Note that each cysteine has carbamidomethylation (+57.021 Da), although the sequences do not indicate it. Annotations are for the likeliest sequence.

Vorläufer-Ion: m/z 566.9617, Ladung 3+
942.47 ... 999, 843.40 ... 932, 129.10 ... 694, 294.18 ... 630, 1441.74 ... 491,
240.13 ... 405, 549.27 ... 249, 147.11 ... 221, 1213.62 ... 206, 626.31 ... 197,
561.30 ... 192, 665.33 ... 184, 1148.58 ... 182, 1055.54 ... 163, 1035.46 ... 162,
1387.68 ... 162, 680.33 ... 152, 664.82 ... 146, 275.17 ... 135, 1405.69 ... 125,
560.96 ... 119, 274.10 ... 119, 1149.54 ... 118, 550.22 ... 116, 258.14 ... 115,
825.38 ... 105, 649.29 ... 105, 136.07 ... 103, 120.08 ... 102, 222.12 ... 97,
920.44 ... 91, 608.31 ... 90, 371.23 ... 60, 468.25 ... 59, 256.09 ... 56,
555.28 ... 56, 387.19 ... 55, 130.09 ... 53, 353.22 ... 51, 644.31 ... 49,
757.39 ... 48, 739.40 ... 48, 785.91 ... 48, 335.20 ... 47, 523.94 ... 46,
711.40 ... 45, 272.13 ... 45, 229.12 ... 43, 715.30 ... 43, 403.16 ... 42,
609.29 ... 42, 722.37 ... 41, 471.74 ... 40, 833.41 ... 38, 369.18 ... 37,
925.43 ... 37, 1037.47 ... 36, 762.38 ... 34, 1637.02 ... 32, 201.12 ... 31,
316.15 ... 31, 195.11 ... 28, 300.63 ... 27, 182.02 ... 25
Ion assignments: 942.47 -> y7, 843.40 -> y6, 129.10 -> y1-18, 294.18 -> y2, 1441.74 -> y12, 240.13 -> b2-18, 147.11 -> y1, 1213.62 -> y10, 626.31 -> b6-18, 561.30 -> precursor-18(3+) iso1, 1055.54 -> y8, 1387.68 -> b12-18, 680.33 -> y5, 664.82 -> y11(2+), 1405.69 -> b12, 560.96 -> precursor-18(3+), 274.10 -> int(DSA), 550.22 -> int(YDRD), 258.14 -> b2, 825.38 -> y6-18, 136.07 -> imm Y, 120.08 -> imm F, 371.23 -> b3, 468.25 -> b4-18, 256.09 -> int(DSA-18), 555.28 -> b5-18, 387.19 -> int(LDSA), 130.09 -> y1-17, 353.22 -> b3-18, 739.40 -> b7-18, 523.94 -> y13(3+), 272.13 -> int(DR), 229.12 -> int(LD), 471.74 -> y7(2+), 925.43 -> y7-17, 201.12 -> int(LD-28), 316.15 -> int(LDS)
Interpretation: EKLDSAIVYDRDFK (prob. 99%)
Modified residues: none
Formula: C76H119N19O25
Cleavages seen: 10 of 13
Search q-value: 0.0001
Species: Trichoplusia ni
Measured neutral mass: 1697.863 Da

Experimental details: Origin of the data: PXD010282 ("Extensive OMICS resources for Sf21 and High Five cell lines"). Species in the dataset: Spodoptera frugiperda and Trichoplusia ni. The sample: strain: High Five; material: cells; extract: tryptic peptides, high pH reversed-phase prefractionated; method: MaxQuant Andromeda peak list, HCD FTMS. The sample was digested using trypsin. The software merged each recognised isotope cluster into one peak at charge 1.